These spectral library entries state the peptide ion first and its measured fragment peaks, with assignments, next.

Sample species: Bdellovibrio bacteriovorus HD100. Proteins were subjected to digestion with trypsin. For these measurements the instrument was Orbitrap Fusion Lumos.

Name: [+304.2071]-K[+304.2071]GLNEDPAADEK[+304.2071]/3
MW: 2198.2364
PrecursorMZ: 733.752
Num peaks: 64
226.818 22
226.833 4
230.170 11
233.180 8
240.134 2 int(PAA)
305.214 13 tag ion
355.161 3 int(DPAA)
369.261 5 b1(2+)
388.286 6
397.772 4 b2(2+)
440.316 6
451.319 18 y1
454.315 6 b3(2+)
467.762 8 y6(2+)
484.203 2 int(PAADE)
497.338 3
511.335 10 b4(2+)
561.859 5
562.355 6 y2-H2O
575.856 10 b5(2+)
580.360 27 y2
582.404 3
597.378 3
624.366 4 b6-H2O(2+)
624.859 5 b6-NH3(2+)
633.370 100 b6(2+)
681.899 7 b7(2+)
695.390 18 y3
717.412 8 b8(2+)
717.915 11 b8(2+) iso1
728.082 7 parent-NH3(3+)
766.426 21 y4
773.381 6
810.448 4 b10(2+)
810.946 9
837.460 6 y5
875.468 4
907.620 3 b3
916.510 3 y6-H2O
934.515 73 y6
948.523 4
984.538 5
1011.546 8
1019.556 22
1020.057 44
1022.062 27
1103.606 3
1104.596 19
1108.608 13
1109.612 13
1110.615 16
1150.702 3 b5
1265.737 20 b6
1292.630 3 y9
1433.827 3 b8
1459.753 3
1462.741 5 y11
1463.744 6 y11 iso1
1876.974 6
1877.974 10
1884.992 5
1885.988 7
1887.984 3
1889.006 5
Match probability: 0.99